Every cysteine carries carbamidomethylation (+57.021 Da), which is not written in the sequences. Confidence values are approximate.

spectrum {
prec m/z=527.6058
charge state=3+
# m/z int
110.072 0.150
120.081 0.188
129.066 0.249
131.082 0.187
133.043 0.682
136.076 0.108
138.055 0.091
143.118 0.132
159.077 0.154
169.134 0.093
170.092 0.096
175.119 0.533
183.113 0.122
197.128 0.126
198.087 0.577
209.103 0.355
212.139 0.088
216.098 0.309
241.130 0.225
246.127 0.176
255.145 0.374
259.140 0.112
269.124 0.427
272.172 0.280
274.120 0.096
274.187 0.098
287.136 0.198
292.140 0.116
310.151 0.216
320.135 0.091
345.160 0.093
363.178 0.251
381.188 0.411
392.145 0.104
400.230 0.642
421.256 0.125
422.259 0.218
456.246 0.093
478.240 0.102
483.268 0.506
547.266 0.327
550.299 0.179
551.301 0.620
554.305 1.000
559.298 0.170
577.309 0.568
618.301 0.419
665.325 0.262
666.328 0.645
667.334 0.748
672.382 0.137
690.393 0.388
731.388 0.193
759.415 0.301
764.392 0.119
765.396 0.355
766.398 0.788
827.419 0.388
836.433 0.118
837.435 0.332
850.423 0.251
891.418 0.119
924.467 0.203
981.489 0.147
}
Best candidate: AHTAPVLCLAM[Oxidation]GAPR
Certainty: secure, 99%
Lower-ranked matches: none
Formula: C67H113N21O19S2
Calculated monoisotopic mass: 1579.7963 Da
Error: -0.5 ppm
Neutral mass: 1579.796 Da
Fragment matches:
110.072,imm H
133.043,imm C(cam)
175.119,y1+
209.103,b2+
255.145,y2-NH3+
272.172,y2+
292.140,b3-H2O+
310.151,b3+
345.160,CLA internal
363.178,b4-H2O+
381.188,b4+
400.230,y4+
478.240,b5+
483.268,y5-CH4SO+
547.266,y5+
554.305,y6-CH4SO+
559.298,b6-H2O+
577.309,b6+
618.301,y6+
672.382,b7-H2O+
690.393,b7+
731.388,y7+
827.419,y8-CH4SO+
850.423,b8+
891.418,y8+

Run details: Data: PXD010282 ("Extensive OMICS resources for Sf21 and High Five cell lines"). The study's record names Spodoptera frugiperda and Trichoplusia ni. Sample conditions: strain: Sf21; material: cells; extract: tryptic peptides, high pH reversed-phase prefractionated; method: MaxQuant Andromeda peak list, HCD FTMS. Proteins were digested with trypsin. Where isotope peaks gave a fragment's charge, it was converted to its singly charged m/z.